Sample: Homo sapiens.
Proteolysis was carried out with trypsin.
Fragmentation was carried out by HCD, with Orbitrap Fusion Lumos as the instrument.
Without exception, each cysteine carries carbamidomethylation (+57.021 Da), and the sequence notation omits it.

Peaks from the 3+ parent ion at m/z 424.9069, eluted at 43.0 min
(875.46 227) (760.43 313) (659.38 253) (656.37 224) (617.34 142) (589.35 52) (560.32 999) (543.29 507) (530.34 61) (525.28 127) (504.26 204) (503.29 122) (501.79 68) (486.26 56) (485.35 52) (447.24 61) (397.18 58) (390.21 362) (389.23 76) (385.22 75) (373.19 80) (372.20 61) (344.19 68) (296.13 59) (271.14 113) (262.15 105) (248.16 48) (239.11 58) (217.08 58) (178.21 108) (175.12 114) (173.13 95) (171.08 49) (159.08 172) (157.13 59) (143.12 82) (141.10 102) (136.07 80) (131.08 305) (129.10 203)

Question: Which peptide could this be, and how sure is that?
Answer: K[+114.0429]FNILGTHTK
Match probability: 99%
Other possibilities: none

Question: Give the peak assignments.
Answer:
m/z 543.29: y5
m/z 390.21: b2
m/z 656.37: y6
m/z 504.26: b3
m/z 129.10: y1-H2O
m/z 617.34: b4
m/z 525.28: y5-H2O
m/z 373.19: b2-NH3
m/z 385.22: y3
m/z 344.19: y9+++
m/z 372.20: b2-H2O
m/z 296.13: internal GTH
m/z 397.18: internal GTHT
m/z 486.26: y4
m/z 589.35: a4
m/z 248.16: y2